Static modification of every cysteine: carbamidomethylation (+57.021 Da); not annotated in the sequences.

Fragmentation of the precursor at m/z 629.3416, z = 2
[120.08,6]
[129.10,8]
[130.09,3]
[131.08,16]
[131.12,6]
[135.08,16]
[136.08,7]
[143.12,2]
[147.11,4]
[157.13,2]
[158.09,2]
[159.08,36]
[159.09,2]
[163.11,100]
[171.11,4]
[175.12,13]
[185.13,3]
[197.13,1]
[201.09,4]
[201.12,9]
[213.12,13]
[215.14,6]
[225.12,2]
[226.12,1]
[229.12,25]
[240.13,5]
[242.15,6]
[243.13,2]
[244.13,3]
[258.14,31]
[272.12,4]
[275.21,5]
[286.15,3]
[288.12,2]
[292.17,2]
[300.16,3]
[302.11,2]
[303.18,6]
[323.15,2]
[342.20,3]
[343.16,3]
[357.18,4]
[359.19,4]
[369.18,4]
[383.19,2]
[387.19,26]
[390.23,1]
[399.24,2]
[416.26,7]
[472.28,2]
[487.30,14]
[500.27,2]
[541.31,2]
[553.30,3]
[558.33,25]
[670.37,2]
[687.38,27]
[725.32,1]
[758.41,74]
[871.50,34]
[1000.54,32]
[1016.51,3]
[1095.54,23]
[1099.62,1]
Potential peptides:
1. SAVEIAEAALQR (0.99)
Molecular formula: C53H92N16O19
Mass error: -3.0 ppm
Neutral mass: 1256.669 Da
Order not fixed by the main ion series: S1-A2
Fragment annotation: [(131.08, "a2"), (143.12, "internal AV-28"), (157.13, "internal IA-28"), (158.09, "y1-17"), (159.08, "b2"), (171.11, "internal AV"), (175.12, "y1"), (185.13, "internal IA"), (201.09, "internal AE"), (201.12, "internal VE-28"), (215.14, "internal EI-28"), (225.12, "internal EI-18"), (229.12, "internal VE"), (240.13, "b3-18"), (242.15, "internal LQ"), (243.13, "internal EI"), (258.14, "b3"), (272.12, "internal AEA"), (286.15, "y2-17"), (300.16, "internal AVE"), (303.18, "y2"), (342.20, "internal VEI"), (343.16, "internal AEAA"), (359.19, "a4"), (369.18, "b4-18"), (387.19, "b4"), (399.24, "y3-17"), (416.26, "y3"), (472.28, "a5"), (487.30, "y4"), (500.27, "b5"), (541.31, "y5-17"), (553.30, "b6-18"), (558.33, "y5"), (687.38, "y6"), (758.41, "y7"), (871.50, "y8"), (1000.54, "y9")]

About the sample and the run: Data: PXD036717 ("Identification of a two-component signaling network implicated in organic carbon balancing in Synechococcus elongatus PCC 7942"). The sample comes from Synechococcus elongatus PCC 7942 = FACHB-805. The sample was digested using trypsin. Mass spectrometer used: Q Exactive. Processing: isotope clusters collapsed and converted to charge 1; other peaks left as measured.